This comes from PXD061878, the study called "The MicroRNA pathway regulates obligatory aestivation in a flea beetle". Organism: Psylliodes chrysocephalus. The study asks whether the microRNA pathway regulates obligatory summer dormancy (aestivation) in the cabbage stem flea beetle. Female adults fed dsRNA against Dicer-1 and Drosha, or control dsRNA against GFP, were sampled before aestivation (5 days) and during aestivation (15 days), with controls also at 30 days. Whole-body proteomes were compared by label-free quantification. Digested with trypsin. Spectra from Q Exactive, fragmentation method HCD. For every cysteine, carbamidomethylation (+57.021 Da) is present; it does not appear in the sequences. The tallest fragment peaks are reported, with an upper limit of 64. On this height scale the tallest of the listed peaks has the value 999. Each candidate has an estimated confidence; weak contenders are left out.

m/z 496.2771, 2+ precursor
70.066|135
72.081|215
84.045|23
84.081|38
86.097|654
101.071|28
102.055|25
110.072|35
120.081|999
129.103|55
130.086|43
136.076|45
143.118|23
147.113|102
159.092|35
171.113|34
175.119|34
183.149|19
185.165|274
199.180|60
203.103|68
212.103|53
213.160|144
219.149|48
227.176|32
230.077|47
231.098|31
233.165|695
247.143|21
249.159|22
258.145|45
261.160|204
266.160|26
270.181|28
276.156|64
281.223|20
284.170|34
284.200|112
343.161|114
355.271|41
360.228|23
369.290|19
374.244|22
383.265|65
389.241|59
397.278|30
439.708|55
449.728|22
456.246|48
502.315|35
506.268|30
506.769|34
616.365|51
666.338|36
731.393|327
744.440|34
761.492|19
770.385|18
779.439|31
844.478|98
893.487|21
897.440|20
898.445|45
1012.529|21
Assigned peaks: 147.11 = y1, 276.16 = y2, 389.24 = y3, 616.37 = y5, 731.39 = y6, 844.48 = y7, 261.16 = b2, 129.10 = y1-H2O, 130.09 = y1-NH3, 258.15 = y2-H2O, 233.17 = a2, 199.18 = int. LL-CO, 227.18 = int. LL, 230.08 = int. DN, 343.16 = int. LDN, 456.25 = int. LDNL, 84.05 = Imm-E-H2O, 84.08 = Imm-K-NH3, 86.10 = Imm-L/I, 102.06 = Imm-E, 120.08 = Imm-F
Call: FLDNLLEK - very high
Modifications: none; Molecular formula: C46H74N10O14; Calculated monoisotopic mass: 990.5386 Da; Precursor mass error: +1.1 ppm; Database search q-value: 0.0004; Neutral mass: 990.540 Da; Order not shown by the fragments: N4-L5